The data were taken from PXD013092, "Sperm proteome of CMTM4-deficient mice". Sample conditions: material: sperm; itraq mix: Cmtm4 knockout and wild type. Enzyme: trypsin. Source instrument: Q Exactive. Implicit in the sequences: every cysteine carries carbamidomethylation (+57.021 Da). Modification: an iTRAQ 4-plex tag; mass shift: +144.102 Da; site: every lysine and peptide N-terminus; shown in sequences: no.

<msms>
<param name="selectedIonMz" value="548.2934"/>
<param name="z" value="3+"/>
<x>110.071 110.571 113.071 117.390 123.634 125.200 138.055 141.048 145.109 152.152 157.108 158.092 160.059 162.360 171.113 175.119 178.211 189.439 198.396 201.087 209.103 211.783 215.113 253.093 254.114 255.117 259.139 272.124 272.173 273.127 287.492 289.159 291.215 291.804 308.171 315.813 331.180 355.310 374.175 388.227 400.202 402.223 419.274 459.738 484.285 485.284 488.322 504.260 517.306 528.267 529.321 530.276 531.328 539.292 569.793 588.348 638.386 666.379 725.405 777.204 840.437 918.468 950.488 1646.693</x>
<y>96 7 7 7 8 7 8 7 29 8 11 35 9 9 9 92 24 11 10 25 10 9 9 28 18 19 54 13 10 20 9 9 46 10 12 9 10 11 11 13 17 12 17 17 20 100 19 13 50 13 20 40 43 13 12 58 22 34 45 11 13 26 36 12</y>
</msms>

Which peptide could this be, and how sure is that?
RVEHHDHAVVSGR
Estimated probability: 0.99

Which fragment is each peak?
110.07 is immonium H | 175.12 is y(1) | 588.35 is y(6) | 517.31 is y(5) | 725.41 is y(7) | 158.09 is y(1)-NH3 | 666.38 is b(4) | 145.11 is tag ion | 918.47 is b(6) | 638.39 is a(4) | 529.32 is b(3) | 459.74 is b(6)^2 | 840.44 is y(8) | 528.27 is b(7)^2 | 402.22 is b(5)^2 | 308.17 is internal-HAV | 157.11 is y(1)-H2O | 215.11 is y(2)-NH3

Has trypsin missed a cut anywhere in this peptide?
Uncut after R1; total 1.